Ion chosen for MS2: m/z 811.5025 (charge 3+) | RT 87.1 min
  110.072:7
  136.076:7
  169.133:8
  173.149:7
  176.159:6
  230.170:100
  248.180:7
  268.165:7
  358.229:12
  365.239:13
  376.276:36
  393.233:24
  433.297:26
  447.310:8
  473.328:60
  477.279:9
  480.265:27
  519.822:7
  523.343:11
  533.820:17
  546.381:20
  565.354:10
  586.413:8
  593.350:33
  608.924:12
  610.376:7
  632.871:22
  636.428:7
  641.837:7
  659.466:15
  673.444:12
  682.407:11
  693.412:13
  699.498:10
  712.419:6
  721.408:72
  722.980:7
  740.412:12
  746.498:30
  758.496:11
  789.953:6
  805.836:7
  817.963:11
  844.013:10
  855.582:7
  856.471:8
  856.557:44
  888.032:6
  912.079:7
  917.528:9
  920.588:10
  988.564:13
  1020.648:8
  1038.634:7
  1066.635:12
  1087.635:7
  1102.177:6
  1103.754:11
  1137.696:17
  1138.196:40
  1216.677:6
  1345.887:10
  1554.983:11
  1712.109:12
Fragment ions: 230.17: intact tag, 721.41: b4, 856.56: y12 2+, 376.28: y1, 593.35: b3, 746.50: y5, 480.27: b2, 433.30: y2, 393.23: b1, 546.38: y3, 659.47: y4, 693.41: a4, 988.56: b7, 365.24: a1, 608.92: y7 2+, 673.44: y8 2+, 1712.11: y12, 758.50: y10 2+, 1103.75: y6, 844.01: b11 2+, 565.35: a3, 920.59: y13 2+, 1345.89: y8, 917.53: b6, 1020.65: y15 2+, 722.98: y9 2+, 1087.64: b8, 268.17: internal-PVA, 805.84: precursor-NH3 3+, 912.08: y13-NH3 2+, 136.08: immonium Y, 1216.68: b9
Peptide call: [TMT6plex]-YSLQPVAVELK[TMT6plex]SLLGK[TMT6plex]
Assignment confidence: firm
Theoretical neutral mass: 2431.5023 Da | Share of listed intensity explained: 62% | Backbone bonds with an ion: 14 of 15 | Observed mass: 2431.486 Da

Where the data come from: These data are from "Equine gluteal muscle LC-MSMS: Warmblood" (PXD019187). This one is from Equus caballus. Peptides were generated by digestion with trypsin. Acquisition was done on Q Exactive HF.